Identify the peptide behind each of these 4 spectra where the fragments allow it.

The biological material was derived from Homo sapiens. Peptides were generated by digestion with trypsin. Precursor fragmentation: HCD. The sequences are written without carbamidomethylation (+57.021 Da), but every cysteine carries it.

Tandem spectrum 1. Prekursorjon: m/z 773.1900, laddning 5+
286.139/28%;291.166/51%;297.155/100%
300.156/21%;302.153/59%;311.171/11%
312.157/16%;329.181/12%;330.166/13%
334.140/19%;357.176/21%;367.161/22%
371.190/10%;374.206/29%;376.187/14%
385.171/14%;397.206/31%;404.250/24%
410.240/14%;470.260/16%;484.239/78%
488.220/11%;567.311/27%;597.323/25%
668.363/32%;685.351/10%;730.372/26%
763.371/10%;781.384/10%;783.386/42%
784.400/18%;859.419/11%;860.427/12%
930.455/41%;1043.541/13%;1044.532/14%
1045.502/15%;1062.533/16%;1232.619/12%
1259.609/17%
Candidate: VMAVDALASSHPLSTPASEINTPAQISELFDAISYSK isolated at M+1, fairly high
Protein: Aminopeptidase N (ANPEP, P15144)
Residues: 443-479
Protein's organism: Homo sapiens
Interpreted peaks:
  297.155 int(PAQ)
  484.239 y4
  302.153 b3
  783.386 y7
  930.455 y8
  668.363 y6
  397.206 y3
  286.139 int(AVD)
  567.311 int(PLSTPA)
  597.323 y5
  357.176 int(EIN)
  300.156 int(DAL)
  334.140 int(FDA)
  1259.609 y11
  312.157 int(SEI-H2O)
  410.240 int(PAQI)
  385.171 int(PASE)
  376.187 int(LFD)
  330.166 int(SEI)
  1043.541 y9
  1232.619 y23-H2O++
  329.181 int(INT)
  311.171 int(INT-H2O)
  371.190 int(DALA)

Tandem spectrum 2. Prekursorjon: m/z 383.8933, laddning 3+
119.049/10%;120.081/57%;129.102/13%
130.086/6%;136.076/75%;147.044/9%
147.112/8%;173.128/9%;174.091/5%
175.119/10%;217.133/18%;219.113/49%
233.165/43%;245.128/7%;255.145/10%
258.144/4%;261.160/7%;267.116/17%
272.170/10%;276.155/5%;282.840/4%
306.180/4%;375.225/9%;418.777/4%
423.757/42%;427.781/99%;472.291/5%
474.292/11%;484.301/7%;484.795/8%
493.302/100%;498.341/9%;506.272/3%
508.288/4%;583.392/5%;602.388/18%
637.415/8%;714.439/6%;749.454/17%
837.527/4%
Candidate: (carb)-FLPFKVVEK, high
Protein: Endoplasmic reticulum chaperone BiP (HSPA5, P11021)
Residues: 114-122
Protein's organism: Homo sapiens
Interpreted peaks:
  120.081 F immonium
  423.757 y7++
  602.388 y5
  749.454 y6
  129.102 y1-H2O
  474.292 y4
  375.225 y3
  147.112 y1
  130.086 y1-NH3
  472.291 int(PFKV)
  276.155 y2
  258.144 y2-H2O
  282.840 y7+++

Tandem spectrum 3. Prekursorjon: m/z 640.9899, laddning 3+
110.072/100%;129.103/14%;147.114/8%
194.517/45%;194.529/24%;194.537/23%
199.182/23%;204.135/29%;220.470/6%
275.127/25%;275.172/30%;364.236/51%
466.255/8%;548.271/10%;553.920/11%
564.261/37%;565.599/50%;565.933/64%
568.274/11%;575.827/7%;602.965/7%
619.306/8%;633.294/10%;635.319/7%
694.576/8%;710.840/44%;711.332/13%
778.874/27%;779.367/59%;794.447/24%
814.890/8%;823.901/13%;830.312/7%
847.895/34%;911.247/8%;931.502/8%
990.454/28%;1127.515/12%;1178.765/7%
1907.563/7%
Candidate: LIHHGVHHGANQ(deam)AGSEAGK, low; LIHHGVHHGAN(deam)QAGSEAGK, low
Positional isomers that this scan does not fully resolve.
Protein: Suprabasin (SBSN, Q6UWP8)
Residues: 133-151
Protein's organism: Homo sapiens
Interpreted peaks for the leading candidate:
  110.072 H immonium
  565.933 y17+++ iso1
  779.367 y16++
  364.236 b3
  565.599 y17+++
  710.840 y15++
  564.261 y12++
  847.895 y17++
  275.172 y3
  204.135 y2
  990.454 y11
  275.127 int(HH)
  794.447 b7
  199.182 a2
  129.103 y1-H2O
  823.901 b16++
  1127.515 y12
  548.271 y6
  931.502 b8
  619.306 y7
  466.255 b8++
  147.114 y1
  814.890 b16-H2O++
  635.319 precursor-NH3+++

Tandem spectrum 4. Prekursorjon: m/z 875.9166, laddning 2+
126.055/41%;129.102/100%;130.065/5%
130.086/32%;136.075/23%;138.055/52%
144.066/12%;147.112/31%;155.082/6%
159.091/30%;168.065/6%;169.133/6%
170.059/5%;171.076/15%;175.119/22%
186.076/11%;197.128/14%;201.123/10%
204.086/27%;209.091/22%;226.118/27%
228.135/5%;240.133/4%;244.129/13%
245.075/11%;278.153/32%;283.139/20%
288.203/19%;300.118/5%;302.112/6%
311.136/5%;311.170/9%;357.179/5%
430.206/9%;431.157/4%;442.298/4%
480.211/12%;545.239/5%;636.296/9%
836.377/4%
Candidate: DKWDELKEAGVSDMK, high
Protein: Podocalyxin (PODXL, O00592)
Residues: 430-444
Protein's organism: Homo sapiens
Interpreted peaks:
  129.102 y1-H2O
  278.153 y2
  130.086 y1-NH3
  147.112 y1
  159.091 W immonium
  226.118 b2-H2O
  244.129 b2
  480.211 y4
  430.206 b3
  636.296 y6
  228.135 int(AGV)
  545.239 b4
  357.179 int(EAGV)
  836.377 y8
  431.157 int(WDE)